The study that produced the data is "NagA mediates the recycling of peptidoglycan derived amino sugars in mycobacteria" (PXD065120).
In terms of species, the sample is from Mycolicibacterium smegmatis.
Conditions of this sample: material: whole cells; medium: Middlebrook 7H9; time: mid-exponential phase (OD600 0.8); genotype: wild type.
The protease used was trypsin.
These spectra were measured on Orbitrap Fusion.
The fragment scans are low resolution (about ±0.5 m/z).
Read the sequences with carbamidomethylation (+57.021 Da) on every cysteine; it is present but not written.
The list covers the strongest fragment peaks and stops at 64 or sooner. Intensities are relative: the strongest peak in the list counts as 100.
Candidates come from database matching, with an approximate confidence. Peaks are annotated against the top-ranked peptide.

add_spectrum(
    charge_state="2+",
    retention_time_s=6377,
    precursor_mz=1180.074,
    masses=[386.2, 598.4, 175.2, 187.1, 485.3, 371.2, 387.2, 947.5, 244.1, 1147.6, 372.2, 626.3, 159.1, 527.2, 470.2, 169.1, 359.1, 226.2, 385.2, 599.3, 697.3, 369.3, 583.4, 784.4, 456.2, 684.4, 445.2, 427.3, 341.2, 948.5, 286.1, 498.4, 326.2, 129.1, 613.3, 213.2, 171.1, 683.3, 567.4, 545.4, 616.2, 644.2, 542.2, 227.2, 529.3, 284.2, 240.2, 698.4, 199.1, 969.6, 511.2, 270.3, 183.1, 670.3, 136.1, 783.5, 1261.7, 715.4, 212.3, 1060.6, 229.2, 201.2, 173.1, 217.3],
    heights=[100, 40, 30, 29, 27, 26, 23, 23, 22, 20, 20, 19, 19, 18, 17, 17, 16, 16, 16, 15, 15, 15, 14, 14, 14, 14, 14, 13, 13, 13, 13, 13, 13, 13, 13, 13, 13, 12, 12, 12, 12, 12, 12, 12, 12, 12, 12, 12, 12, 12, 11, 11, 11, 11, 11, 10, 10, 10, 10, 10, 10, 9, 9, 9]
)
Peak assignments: y3 386.2, y5 598.4, y1 175.2, y4 485.3, y3 M+1 387.2, y8 947.5, y10 1147.6, b7-18 626.3, b6-18 527.2, b5-18 470.2, b4 359.1, y5 M+1 599.3, b8-18 697.3, y7 784.4, b4-18 341.2, y8 M+1 948.5, a7 616.2, b7 644.2, b3-18 284.2, imm(Y) 136.1, b8 715.4, y9 1060.6, b2 173.1
Matches: {"DGEGEGVAPTDALSIYADLVPNR": "99%"}
Modifications: none; Share of listed intensity explained: 46%; Bonds covered: 12 of 22; Observed mass: 2358.133 Da; Stretches of unproven order: D1-G2, E3-G4, E5-V7, P9-L13, A17-D18, P21-N22